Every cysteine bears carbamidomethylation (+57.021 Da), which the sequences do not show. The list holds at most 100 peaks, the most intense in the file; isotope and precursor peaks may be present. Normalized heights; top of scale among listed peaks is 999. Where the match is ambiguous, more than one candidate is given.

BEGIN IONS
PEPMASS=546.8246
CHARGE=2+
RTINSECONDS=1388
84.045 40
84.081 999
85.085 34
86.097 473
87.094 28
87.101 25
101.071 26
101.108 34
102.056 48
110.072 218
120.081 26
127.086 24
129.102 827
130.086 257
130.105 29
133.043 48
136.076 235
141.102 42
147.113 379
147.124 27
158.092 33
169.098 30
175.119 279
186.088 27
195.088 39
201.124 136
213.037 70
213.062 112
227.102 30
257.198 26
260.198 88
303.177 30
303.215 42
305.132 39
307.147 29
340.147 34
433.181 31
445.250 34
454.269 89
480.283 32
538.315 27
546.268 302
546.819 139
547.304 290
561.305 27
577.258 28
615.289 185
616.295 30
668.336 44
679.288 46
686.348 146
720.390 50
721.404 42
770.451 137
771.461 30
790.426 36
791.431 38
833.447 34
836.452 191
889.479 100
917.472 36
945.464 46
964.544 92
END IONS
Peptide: KKDLQGYLK (98%)
Formula: C50H85N13O14; Calculated mass: 1091.6339 Da; Precursor error: +0.7 ppm; Bond coverage: 5 of 8; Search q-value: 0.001; Order not shown by the fragments: D3-Q5, G6-Y7
Identified fragments: 147.113 [y1 +K]; 260.198 [y2 +L]; 480.283 [y4 +GY]; 836.452 [y7 +DLQ]; 964.544 [y8 +K]; 257.198 [b2 +KK]; 833.447 [b7]; 129.102 [y1-H2O]; 130.086 [y1-NH3]; 101.108 [a1]; 538.315 [prec-NH3++]; 84.045 [imm Q-NH3]; 84.081 [imm K-NH3]; 86.097 [imm L/I]; 101.071 [imm Q]; 136.076 [imm Y]; 85.085 [imm K-NH3 13C]; 87.101 [imm L/I 13C]; 130.105 [y1-H2O 13C]

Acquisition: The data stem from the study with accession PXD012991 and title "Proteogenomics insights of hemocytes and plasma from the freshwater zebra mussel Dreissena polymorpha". In terms of species, the sample is from Dreissena polymorpha. Digest: trypsin. Analysis was carried out on Q Exactive.